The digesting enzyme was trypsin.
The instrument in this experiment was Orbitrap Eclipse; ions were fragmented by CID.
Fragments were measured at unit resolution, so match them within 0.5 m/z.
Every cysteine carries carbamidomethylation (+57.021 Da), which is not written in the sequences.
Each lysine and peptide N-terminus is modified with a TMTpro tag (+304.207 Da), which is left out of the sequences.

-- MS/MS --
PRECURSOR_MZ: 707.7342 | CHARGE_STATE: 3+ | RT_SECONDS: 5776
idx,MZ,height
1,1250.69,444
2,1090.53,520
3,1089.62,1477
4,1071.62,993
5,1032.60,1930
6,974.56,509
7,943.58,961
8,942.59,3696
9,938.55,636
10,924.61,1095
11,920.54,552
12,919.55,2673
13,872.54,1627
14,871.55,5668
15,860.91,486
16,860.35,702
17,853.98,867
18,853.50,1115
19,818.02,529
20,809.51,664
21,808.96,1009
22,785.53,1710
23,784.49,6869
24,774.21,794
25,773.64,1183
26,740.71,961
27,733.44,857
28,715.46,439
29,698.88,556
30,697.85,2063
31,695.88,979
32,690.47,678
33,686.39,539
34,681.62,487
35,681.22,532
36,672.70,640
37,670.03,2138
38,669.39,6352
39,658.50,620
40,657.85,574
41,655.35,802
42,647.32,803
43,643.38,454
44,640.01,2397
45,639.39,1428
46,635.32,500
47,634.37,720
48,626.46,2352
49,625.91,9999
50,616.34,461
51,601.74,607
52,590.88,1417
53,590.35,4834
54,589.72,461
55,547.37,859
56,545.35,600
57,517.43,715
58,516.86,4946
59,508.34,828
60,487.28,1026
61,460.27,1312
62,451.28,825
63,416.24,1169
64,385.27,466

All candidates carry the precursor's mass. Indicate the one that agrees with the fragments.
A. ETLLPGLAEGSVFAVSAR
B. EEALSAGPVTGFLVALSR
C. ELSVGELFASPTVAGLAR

Choose C, ELSVGELFASPTVAGLAR. Matches among the b and y ions: 2 for A, 3 for B and 14 for C.

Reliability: 99%
Marked peaks:
416.24: y4+
487.28: y5+
784.49: y8+
871.55: y9+
942.59: y10+
1089.62: y11+
545.35: y11++
547.37: b2+
634.37: b3+
733.44: b4+
919.55: b6+
460.27: b6++
1032.60: b7+
516.86: b7++
590.35: b8++
1250.69: b9+
625.91: b9++
669.39: b10++
818.02: b13++
938.55: b16++
1071.62: y11-H2O+
616.34: b3-H2O+
715.46: b4-H2O+
808.96: b13-H2O++
853.50: b14++ or y9-H2O+
785.53: y8+ isotope
872.54: y9+ isotope
920.54: b6+ isotope
943.58: y10+ isotope
1090.53: y11+ isotope